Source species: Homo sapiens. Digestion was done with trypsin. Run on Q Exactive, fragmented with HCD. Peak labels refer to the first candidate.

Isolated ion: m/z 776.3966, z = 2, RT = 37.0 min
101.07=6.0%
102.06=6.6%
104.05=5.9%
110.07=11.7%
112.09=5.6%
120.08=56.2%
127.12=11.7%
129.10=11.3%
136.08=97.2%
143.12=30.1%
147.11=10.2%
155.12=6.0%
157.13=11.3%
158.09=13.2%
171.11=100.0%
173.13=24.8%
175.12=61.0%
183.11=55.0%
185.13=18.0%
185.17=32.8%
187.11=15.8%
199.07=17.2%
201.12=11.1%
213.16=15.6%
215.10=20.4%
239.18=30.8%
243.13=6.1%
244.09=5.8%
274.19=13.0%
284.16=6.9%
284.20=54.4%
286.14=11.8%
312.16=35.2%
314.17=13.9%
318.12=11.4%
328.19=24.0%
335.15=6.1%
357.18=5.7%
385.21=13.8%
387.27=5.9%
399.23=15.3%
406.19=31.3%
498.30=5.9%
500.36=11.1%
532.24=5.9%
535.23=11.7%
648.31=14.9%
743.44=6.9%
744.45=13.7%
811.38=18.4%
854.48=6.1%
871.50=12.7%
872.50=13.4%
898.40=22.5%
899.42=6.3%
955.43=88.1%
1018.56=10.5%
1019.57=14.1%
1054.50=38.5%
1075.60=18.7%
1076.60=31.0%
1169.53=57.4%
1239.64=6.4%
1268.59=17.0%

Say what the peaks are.
175.12 [y(1) +R], 335.15 [y(2) +C(cam)], 406.19 [y(3) +A], 535.23 [y(4) +E], 648.31 [y(5) +L], 811.38 [y(6) +Y], 955.43 [y(8) +GS], 1054.50 [y(9) +V], 1169.53 [y(10) +D], 1268.59 [y(11) +V], 171.11 [b(2) +VA], 284.20 [b(3) +L], 498.30 [b(5) +VD], 158.09 [y(1)-NH3], 318.12 [y(2)-NH3], 143.12 [a(2)], 157.13 [int. AL-CO], 185.13 [int. AL], 185.17 [int. LV-CO], 187.11 [int. VD-CO], 213.16 [int. LV], 215.10 [int. VD], 243.13 [int. LE], 314.17 [int. VDV], 328.19 [int. LVD], 399.23 [int. ALVD], 102.06 [immonium E], 112.09 [immonium R-NH3], 136.08 [immonium Y]

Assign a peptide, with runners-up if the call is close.
VALVDVGSYLEAC(cam)R
Match confidence: 0.99